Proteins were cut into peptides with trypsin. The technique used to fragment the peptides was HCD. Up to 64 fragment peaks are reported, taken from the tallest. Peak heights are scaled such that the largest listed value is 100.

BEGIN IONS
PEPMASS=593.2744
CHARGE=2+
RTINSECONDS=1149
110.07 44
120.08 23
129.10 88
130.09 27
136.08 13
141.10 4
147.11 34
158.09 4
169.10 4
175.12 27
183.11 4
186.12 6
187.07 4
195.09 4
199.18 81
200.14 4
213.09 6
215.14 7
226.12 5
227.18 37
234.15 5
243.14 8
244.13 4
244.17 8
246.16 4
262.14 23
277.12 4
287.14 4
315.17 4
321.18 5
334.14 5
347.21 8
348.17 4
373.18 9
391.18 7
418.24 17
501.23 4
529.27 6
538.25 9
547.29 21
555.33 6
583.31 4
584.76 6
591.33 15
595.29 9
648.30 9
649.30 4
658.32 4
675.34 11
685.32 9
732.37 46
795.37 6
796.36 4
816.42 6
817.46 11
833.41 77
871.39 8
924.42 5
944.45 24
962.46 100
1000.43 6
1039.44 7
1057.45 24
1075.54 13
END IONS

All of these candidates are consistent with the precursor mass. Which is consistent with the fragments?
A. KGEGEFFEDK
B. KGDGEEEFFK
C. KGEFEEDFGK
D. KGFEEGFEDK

The answer is A, KGEGEFFEDK.

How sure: 0.99
Ions assigned: 147.11 is y1, 262.14 is y2, 391.18 is y3, 538.25 is y4, 685.32 is y5, 871.39 is y7, 1000.43 is y8, 1057.45 is y9, 186.12 is b2, 315.17 is b3, 501.23 is b5, 648.30 is b6, 795.37 is b7, 924.42 is b8, 1039.44 is b9, 129.10 is y1-H2O, 130.09 is y1-NH3, 244.13 is y2-H2O, 373.18 is y3-H2O, 796.36 is y6-H2O, 169.10 is b2-NH3, 584.76 is precursor-NH3^2+, 334.14 is int(GEF), 120.08 is immonium F